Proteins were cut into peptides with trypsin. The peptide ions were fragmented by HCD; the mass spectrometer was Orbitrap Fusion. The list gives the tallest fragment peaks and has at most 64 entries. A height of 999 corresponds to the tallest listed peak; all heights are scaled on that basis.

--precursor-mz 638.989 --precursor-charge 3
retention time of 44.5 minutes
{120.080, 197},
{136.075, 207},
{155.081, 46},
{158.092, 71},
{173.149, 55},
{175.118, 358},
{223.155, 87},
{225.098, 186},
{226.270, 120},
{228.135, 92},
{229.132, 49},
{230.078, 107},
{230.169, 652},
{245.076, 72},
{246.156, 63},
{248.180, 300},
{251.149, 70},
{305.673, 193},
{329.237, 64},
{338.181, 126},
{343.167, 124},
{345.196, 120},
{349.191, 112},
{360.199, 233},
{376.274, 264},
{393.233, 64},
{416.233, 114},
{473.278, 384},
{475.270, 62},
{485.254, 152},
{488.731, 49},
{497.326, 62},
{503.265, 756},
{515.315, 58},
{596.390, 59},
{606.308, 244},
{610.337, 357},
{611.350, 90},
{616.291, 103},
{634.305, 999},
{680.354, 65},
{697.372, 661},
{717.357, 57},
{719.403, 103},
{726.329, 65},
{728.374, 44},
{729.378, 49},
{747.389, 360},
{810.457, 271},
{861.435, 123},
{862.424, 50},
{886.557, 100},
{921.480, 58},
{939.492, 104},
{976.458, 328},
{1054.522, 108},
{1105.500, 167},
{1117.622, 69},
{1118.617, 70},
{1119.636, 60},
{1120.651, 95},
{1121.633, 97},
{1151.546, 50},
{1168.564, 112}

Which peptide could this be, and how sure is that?
* (tmt)-DASMLNDELSHINAR: high, 99%

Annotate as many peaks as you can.
y1-17 at 158.092, y1 at 175.118, internal HI-28 at 223.155, internal SH at 225.098, internal LN at 228.135, y2-17 at 229.132, internal ND at 230.078, whole tag at 230.169, internal DE at 245.076, y2 at 246.156, internal HI at 251.149, y5(2+) at 305.673, internal LSH at 338.181, y3-17 at 343.167, b1 at 345.196, y6(2+) at 349.191, y3 at 360.199, b2 at 416.233, y4 at 473.278, a3 at 475.270, b3-18 at 485.254, b3 at 503.265, a4 at 606.308, y5 at 610.337, b4-18 at 616.291, b4 at 634.305, y6 at 697.372, b5-18 at 729.378, b5 at 747.389, y7 at 810.457, b6 at 861.435, y8-18 at 921.480, y8 at 939.492, b7 at 976.458, y9 at 1054.522, b8 at 1105.500, y10-17 at 1151.546, y10 at 1168.564

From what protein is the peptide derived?
E3 ubiquitin-protein ligase TRAF7 (TRAF7, Q6Q0C0), residues 357 to 371.